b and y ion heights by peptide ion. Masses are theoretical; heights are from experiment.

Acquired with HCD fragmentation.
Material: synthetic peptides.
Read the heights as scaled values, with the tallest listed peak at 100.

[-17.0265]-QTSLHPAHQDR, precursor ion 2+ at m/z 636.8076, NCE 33
175.119 [14] <y1>
213.087 [1] <b2>
290.146 [2] <y2>
362.180 [3] <y6 2+>
418.204 [5] <y3>
430.710 [10] <y7 2+>
550.262 [25] <b5>
555.263 [8] <y4>
626.300 [8] <y5>
647.315 [1] <b6>
718.352 [2] <b7>
723.353 [100] <y6>
855.411 [1] <b8>
860.412 [7] <y7>
983.469 [1] <b9>
1098.496 [5] <b10>

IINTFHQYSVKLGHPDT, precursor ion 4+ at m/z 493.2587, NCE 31
120.066 [21] <y1>
227.175 [22] <b2>
235.092 [6] <y2>
320.158 [2] <y6 2+>
332.145 [100] <y3>
341.218 [4] <b3>
384.206 [7] <y7 2+>
433.740 [4] <y8 2+>
461.233 [7] <y12 3+>
469.204 [4] <y4>
477.256 [5] <y9 2+>
510.256 [14] <y13 3+>
526.226 [10] <y5>
543.939 [13] <y14 3+>
558.788 [2] <y10 2+>
579.314 [2] <b15 3+>
581.953 [86] <y15 3+>
619.648 [61] <y16 3+>
622.817 [10] <y11 2+>
639.310 [24] <y6>
666.359 [2] <b11 2+>
691.347 [45] <y12 2+>
764.881 [26] <y13 2+>
767.405 [17] <y7>
815.405 [21] <y14 2+>
866.473 [4] <y8>
872.426 [21] <y15 2+>
953.505 [7] <y9>
1116.568 [8] <y10>
1244.627 [5] <y11>

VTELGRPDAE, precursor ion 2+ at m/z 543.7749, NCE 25
148.060 [54] <y1>
201.123 [63] <b2>
219.098 [7] <y2>
330.166 [29] <b3>
431.177 [21] <y4>
434.730 [5] <b8 2+>
443.250 [15] <b4>
443.717 [14] <y8 2+>
470.248 [10] <b9 2+>
494.241 [34] <y9 2+>
500.271 [5] <b5>
587.278 [8] <y5>
644.300 [92] <y6>
656.373 [18] <b6>
757.384 [63] <y7>
868.452 [10] <b8>
886.427 [100] <y8>
939.489 [9] <b9>
987.474 [30] <y9>

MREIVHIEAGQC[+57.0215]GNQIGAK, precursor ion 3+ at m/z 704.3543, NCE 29
147.113 [8] <y1>
218.150 [4] <y2>
275.171 [31] <y3>
383.705 [100] <b6 2+>
388.255 [10] <y4>
440.247 [28] <b7 2+>
504.768 [76] <b8 2+>
530.276 [3] <b4>
540.287 [43] <b9 2+>
552.267 [2] <y11 2+>
568.798 [17] <b10 2+>
629.344 [42] <b5>
632.827 [22] <b11 2+>
673.330 [2] <y13 2+>
687.378 [22] <y7>
712.842 [7] <b12 2+>
741.353 [8] <b13 2+>
741.860 [12] <y14 2+>
766.403 [44] <b6>
798.375 [8] <b14 2+>
847.409 [29] <y8>
862.404 [23] <b15 2+>
879.487 [8] <b7>
918.946 [9] <b16 2+>
947.457 [8] <b17 2+>
975.468 [10] <y9>
982.975 [2] <b18 2+>
1008.530 [4] <b8>
1032.489 [32] <y10>
1103.526 [36] <y11>
1232.569 [31] <y12>
1345.653 [7] <y13>

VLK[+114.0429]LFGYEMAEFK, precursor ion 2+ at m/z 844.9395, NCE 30
147.113 [10] <y1>
213.160 [12] <b2>
294.181 [28] <y2>
423.224 [11] <y3>
455.298 [62] <b3>
494.261 [17] <y4>
568.382 [25] <b4>
625.301 [10] <y5>
715.450 [11] <b5>
738.863 [41] <y11 2+>
754.344 [12] <y6>
772.472 [4] <b6>
795.405 [21] <y12 2+>
917.407 [15] <y7>
974.429 [72] <y8>
1121.497 [100] <y9>
1234.581 [76] <y10>
1476.719 [12] <y11>

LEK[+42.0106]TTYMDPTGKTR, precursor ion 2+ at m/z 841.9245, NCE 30
175.119 [5] <y1>
243.134 [6] <b2>
276.167 [7] <y2>
404.262 [1] <y3>
413.239 [37] <b3>
461.283 [5] <y4>
514.287 [8] <b4>
534.761 [1] <y9 2+>
562.331 [1] <y5>
585.285 [5] <y10 2+>
615.335 [3] <b5>
635.808 [6] <y11 2+>
659.383 [100] <y6>
720.861 [33] <y12 2+>
774.410 [20] <y7>
778.398 [3] <b6>
785.383 [12] <y13 2+>
905.451 [31] <y8>
1024.466 [3] <b8>
1068.514 [35] <y9>
1169.562 [39] <y10>
1270.610 [41] <y11>
1440.715 [8] <y12>